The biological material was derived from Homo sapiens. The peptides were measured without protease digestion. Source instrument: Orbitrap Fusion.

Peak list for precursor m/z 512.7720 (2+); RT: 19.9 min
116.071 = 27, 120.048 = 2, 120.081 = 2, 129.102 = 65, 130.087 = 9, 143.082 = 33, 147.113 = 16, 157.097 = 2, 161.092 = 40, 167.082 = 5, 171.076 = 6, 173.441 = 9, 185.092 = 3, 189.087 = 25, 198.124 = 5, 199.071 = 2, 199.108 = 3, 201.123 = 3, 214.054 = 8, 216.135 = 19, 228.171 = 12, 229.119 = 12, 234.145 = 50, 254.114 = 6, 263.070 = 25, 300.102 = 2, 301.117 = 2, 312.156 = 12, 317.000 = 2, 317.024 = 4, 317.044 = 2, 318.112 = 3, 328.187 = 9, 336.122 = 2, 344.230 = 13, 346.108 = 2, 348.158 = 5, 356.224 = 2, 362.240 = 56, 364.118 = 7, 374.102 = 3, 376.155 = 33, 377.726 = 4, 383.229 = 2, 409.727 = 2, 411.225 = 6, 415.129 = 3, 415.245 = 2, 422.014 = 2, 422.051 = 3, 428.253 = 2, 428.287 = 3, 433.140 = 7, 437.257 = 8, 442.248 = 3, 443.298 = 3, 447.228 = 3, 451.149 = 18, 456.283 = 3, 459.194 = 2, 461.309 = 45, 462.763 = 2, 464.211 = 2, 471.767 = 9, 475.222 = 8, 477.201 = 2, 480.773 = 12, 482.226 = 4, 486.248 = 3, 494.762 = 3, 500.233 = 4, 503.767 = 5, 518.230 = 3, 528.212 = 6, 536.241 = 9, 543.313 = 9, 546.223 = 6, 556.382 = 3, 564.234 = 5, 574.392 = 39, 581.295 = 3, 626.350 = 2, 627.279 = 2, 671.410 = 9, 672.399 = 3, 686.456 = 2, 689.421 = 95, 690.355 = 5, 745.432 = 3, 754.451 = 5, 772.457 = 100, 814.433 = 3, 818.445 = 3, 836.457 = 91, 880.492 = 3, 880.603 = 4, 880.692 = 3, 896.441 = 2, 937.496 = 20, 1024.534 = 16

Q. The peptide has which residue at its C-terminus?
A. Lysine (K).

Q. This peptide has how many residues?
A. 9 residues.

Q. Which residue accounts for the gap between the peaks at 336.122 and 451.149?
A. The gap equals 115.027 and corresponds to aspartate (D), which has a residue mass of 115.027.

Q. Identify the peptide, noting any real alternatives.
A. STM(ox)DLVKSK (firm)

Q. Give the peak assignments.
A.
- y(1) +K, 147.113
- y(2) +S, 234.145
- y(3) +K, 362.240
- y(4) +V, 461.309
- y(5) +L, 574.392
- y(6) +D, 689.421
- y(7) +M(ox), 836.457
- y(8) +T, 937.496
- b(2) +ST, 189.087
- b(3) +M(ox), 336.122
- b(4) +D, 451.149
- b(5) +L, 564.234
- y(1)-H2O, 129.102
- y(1)-NH3, 130.087
- y(2)-H2O, 216.135
- y(3)-H2O, 344.230
- y(4)-H2O, 443.298
- y(5)-H2O, 556.382
- y(6)-H2O, 671.410
- y(6)-NH3, 672.399
- y(7)-CH4SO, 772.457
- y(7)-H2O, 818.445
- y(7)-H2O++, 409.727
- b(2)-H2O, 171.076
- b(3)-H2O, 318.112
- b(4)-H2O, 433.140
- b(5)-CH4SO, 500.233
- b(5)-H2O, 546.223
- b(8)-CH4SO, 814.433
- a(2), 161.092
- a(5), 536.241
- precursor-CH4SO++, 480.773
- precursor-H2O++, 503.767
- precursor, 1024.534
- DL-CO internal, 201.123
- VK internal, 228.171
- DL internal, 229.119
- M(ox)D internal, 263.070
- DLV internal, 328.187
- TM(ox)D-H2O internal, 346.108
- TM(ox)D internal, 364.118
- M(ox)DL internal, 376.155
- LVKS internal, 428.287
- DLVK internal, 456.283
- M(ox)DLV internal, 475.222
- TM(ox)DL internal, 477.201

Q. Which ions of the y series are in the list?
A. y1, y2, y3, y4, y5, y6, y7 and y8.